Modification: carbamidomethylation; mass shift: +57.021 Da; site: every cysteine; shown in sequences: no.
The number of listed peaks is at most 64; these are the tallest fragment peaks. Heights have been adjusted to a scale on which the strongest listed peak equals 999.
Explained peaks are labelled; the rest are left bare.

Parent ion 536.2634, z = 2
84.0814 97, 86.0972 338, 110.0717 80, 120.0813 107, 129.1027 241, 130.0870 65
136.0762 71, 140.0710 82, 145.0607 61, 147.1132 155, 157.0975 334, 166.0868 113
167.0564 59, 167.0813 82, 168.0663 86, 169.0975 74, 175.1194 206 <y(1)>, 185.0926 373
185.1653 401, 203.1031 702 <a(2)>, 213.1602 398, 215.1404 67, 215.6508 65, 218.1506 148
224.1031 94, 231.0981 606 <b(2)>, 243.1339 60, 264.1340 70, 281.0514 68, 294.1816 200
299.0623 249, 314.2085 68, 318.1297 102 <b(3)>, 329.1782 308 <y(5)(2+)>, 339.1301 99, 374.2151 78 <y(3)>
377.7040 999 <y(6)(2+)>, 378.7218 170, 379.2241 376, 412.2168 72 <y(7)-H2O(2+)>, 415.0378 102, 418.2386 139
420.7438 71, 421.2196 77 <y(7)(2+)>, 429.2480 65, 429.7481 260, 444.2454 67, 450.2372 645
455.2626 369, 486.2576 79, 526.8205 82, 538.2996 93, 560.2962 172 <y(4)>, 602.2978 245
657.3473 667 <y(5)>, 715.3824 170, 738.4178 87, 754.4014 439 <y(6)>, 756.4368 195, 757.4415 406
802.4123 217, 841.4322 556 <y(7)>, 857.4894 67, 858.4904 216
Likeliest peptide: TESPPWAQR
Conf.: high
Precursor mass error: -2.1 ppm
Share of listed intensity explained: 37%
Bond coverage: 6 of 8
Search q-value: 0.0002
Protein match: Fructose-1,6-bisphosphatase, cytosolic (Esi_0142_0023, D7FK80)
Organism: Ectocarpus siliculosus
Order taken from the database: T1-E2, A7-Q8

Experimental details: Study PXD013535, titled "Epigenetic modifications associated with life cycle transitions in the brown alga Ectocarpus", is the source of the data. Sample from Ectocarpus siliculosus. Sample conditions: strain: Ec32; material: histones from isolated nuclei; extract: acid-extracted histones, SDS-PAGE gel band, protease digest. Enzyme: trypsin. Setup: Q Exactive HF-X, HCD.